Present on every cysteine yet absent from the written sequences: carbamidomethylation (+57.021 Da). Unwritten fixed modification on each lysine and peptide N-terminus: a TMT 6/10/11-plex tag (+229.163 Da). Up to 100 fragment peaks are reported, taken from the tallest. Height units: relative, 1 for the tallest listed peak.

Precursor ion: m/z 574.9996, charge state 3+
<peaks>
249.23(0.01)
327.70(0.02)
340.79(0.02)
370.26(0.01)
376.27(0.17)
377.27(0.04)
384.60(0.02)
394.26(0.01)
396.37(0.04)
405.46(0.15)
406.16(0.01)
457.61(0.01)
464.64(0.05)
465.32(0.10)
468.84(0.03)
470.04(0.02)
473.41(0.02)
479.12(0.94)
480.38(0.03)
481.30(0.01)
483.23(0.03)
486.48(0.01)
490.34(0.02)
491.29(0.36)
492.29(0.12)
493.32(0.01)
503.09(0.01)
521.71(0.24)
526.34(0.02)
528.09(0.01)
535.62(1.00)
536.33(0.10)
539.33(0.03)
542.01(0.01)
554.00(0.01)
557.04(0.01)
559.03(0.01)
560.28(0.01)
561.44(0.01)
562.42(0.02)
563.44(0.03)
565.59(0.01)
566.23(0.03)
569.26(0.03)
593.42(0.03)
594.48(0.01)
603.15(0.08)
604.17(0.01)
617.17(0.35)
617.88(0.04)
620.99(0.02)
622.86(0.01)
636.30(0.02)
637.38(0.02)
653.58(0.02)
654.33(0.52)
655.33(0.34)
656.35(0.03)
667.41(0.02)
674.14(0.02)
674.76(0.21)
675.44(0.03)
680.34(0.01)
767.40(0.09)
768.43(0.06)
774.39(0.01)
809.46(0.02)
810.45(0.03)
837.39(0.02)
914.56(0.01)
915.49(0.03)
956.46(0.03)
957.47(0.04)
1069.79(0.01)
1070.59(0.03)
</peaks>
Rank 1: LHISEFLYDK
Certainty: firm, 99%
Theoretical neutral mass: 1721.9758 Da; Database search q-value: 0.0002; Protein match: Putative ATP-dependent RNA helicase DHX57 (DHX57, Q6P158); Taxon: Homo sapiens; Order not fixed by the main ion series: L1-H2, S4-E5
Fragment assignments: [(535.62, "b7 2+"), (479.12, "b6 2+"), (654.33, "y3"), (491.29, "y2"), (617.17, "b8 2+"), (674.76, "b9 2+"), (376.27, "y1"), (405.46, "b5 2+"), (492.29, "y2 isotope"), (767.40, "y4"), (396.37, "b5-H2O 2+"), (377.27, "y1 isotope"), (566.23, "y7 2+"), (956.46, "b6"), (593.42, "b3"), (480.38, "b2"), (327.70, "y3 2+"), (636.30, "y3-H2O"), (594.48, "b3 isotope")]

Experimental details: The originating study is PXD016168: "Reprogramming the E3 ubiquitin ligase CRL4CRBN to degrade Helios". Sampled organism(s): Homo sapiens. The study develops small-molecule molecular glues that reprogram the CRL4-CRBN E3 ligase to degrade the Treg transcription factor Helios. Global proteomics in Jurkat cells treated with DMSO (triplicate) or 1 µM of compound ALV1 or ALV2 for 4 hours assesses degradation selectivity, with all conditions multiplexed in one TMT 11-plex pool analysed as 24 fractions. The sample: run type: fraction series; strain: Jurkat; material: cells; health: T-cell acute lymphoblastic leukemia cell line; time: 4 hours; tmt channels: vehicle (DMSO) x3, ALV1 1 µM, ALV2 1 µM; fraction: 4. The peptides come from proteins digested with trypsin. Setup: Orbitrap Fusion Lumos, CID. Fragments were measured at unit resolution, so match them within 0.5 m/z.